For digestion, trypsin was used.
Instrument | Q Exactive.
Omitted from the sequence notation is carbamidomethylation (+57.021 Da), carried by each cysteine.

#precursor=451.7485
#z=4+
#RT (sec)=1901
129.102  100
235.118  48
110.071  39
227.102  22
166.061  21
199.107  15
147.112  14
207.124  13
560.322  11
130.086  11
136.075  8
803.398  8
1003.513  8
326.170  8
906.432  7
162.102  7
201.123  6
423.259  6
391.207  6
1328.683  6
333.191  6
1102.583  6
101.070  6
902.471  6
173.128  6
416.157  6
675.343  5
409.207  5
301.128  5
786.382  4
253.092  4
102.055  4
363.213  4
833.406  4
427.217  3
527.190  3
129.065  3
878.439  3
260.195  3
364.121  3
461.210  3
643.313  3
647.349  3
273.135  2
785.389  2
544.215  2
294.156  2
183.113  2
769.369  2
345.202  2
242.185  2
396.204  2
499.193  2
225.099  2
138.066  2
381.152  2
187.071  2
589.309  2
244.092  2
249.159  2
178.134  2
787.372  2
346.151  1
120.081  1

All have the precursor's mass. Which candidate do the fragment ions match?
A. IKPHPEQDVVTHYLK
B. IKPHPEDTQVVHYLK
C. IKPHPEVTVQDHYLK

IKPHPEVTVQDHYLK, option C.

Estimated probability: 0.99
Matched peaks: y1-H2O at 129.102; immonium H at 110.071; y1 at 147.112; y4 at 560.322; y1-NH3 at 130.086; immonium Y at 136.075; y6 at 803.398; y8 at 1003.513; internal-PEV at 326.170; y3 at 423.259; y11 at 1328.683; y9 at 1102.583; immonium Q at 101.070; y7 at 902.471; internal-DHY at 416.157; y5 at 675.343; y6-NH3 at 786.382; immonium E at 102.055; internal-KPH at 363.213; internal-PEVT at 427.217; y2 at 260.195; internal-PHPE at 461.210; y6-H2O at 785.389; internal-QDHY at 544.215; b2 at 242.185; internal-QDH at 381.152